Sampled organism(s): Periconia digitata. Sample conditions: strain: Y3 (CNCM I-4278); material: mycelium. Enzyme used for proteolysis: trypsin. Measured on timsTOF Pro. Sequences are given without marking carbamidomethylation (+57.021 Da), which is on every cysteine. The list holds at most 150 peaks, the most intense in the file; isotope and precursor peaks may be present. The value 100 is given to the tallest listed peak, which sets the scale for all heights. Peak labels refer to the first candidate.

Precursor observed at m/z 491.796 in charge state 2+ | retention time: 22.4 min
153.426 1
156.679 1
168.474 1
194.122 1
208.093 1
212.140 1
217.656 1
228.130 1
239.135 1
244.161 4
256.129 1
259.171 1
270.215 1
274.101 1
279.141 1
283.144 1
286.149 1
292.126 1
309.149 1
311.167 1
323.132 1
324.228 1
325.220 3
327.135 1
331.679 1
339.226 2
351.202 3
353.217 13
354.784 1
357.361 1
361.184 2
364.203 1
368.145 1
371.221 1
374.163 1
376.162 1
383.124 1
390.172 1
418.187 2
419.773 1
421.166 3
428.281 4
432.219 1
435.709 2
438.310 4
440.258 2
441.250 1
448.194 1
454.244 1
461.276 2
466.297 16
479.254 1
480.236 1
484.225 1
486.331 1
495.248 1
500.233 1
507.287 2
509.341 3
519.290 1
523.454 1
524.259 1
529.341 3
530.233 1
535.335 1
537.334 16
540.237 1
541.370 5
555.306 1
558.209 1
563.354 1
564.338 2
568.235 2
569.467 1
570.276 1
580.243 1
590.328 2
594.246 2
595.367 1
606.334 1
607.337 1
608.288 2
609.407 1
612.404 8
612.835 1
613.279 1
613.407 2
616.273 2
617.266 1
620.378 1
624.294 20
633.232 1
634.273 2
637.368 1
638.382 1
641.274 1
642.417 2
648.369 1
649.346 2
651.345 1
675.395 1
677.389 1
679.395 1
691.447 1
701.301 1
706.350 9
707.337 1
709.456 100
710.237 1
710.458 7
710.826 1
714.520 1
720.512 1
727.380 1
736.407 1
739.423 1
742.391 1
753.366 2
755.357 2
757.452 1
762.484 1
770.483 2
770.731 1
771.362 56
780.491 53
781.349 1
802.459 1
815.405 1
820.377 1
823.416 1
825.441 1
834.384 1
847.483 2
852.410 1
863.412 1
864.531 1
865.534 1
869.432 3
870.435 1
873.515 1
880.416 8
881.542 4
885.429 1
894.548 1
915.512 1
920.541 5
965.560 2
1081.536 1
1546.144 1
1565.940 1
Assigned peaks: y2 = 244.161, b3-H2O = 256.129, internal-APAL = 353.217, y4 = 428.281, internal-PALAI = 466.297, y5 = 541.370, b6 = 555.306, internal-PALAIP = 563.354, y6-NH3 = 595.367, y6 = 612.404, y6 M+1 = 613.407, y7 = 709.456, y7 M+1 = 710.458, b8 = 739.423, y8 = 780.491, y9-NH3 = 864.531, y9-NH3 M+1 = 865.534, y9 = 881.542
Candidate: TTAPALAIPK [high]
Modified residues: none
Elemental formula: C45H79N11O13
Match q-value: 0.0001
Protein match: acetyl-CoA C-acetyltransferase (PDIGIT_LOCUS2014, A0A9W4U300)
Residues: 243-252
Measured neutral mass: 981.577 Da
Termini: one end was not made by the enzyme